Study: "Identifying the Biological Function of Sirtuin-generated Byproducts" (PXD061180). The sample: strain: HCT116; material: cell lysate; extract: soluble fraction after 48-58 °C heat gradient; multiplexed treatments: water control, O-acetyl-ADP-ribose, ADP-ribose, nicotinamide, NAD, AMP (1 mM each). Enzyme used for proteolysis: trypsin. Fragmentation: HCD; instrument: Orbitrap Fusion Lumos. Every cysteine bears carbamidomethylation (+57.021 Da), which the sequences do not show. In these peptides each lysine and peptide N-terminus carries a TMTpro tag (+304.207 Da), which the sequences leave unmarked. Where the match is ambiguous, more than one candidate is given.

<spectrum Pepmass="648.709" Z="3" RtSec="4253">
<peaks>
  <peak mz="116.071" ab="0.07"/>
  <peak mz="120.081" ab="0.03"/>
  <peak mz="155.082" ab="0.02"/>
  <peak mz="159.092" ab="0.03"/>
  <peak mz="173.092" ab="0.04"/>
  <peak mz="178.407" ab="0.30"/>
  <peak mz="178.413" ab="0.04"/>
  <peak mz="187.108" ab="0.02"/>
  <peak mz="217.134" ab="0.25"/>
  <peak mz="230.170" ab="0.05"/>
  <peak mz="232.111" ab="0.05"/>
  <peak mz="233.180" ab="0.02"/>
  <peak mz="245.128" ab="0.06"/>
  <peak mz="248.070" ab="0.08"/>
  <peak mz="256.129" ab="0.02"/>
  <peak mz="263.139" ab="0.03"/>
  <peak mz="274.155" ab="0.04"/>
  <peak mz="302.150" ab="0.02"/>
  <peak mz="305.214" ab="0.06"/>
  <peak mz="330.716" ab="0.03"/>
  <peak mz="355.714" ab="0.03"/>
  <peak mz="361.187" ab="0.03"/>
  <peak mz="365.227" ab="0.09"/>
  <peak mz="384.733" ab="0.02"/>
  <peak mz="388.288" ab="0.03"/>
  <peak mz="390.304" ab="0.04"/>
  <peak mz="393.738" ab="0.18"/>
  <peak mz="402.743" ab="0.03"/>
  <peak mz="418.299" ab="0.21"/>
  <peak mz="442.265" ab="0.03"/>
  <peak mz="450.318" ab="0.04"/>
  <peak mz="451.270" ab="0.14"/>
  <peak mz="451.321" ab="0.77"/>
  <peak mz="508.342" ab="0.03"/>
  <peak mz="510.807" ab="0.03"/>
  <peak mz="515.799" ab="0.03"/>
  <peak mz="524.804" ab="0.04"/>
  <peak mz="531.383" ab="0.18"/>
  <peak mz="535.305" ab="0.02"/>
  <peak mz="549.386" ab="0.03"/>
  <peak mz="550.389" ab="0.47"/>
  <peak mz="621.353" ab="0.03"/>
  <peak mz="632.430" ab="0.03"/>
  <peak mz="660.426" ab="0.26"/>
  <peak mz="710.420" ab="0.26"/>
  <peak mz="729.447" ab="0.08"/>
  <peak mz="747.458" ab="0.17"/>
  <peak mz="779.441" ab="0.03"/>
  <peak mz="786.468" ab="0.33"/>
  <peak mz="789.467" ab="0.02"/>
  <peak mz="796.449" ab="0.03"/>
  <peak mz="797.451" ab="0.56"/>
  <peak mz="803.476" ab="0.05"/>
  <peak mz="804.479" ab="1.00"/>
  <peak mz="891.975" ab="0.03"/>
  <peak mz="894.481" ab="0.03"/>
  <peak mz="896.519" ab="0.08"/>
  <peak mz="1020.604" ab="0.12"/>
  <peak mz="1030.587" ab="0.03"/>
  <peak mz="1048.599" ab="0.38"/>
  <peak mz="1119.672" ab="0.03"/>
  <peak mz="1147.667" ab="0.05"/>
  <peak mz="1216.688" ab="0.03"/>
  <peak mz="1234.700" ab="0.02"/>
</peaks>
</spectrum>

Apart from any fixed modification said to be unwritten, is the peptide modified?
Negative.

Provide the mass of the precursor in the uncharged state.
Applying (m/z − 1.00728) × 3 yields 1943.105 Da.

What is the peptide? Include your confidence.
ILESGPFVSCVK (confidence 99%)

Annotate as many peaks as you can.
  451.321 y1
  550.389 y2
  710.420 y3
  355.714 y3 2+
  797.451 y4
  896.519 y5
  418.299 b1
  531.383 b2
  660.426 b3
  747.458 b4
  804.479 b5
  1048.599 b7
  1147.667 b8
  1234.700 b9
  779.441 y4-H2O
  729.447 b4-H2O
  786.468 b5-H2O
  1030.587 b7-H2O
  1216.688 b9-H2O
  390.304 a1
  632.430 a3
  1020.604 a7
  1119.672 a8
  155.082 int(GP)
  187.108 int(VS)
  217.134 int(PF-CO)
  245.128 int(PF)
  248.070 int(SC)
  302.150 int(GPF)
  120.081 immonium F
  305.214 intact tag

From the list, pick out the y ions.
y1, y2, y3, y4 and y5.

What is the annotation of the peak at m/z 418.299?
Ion b1 is the peak at m/z 418.299: the first residue (I), charge 1+.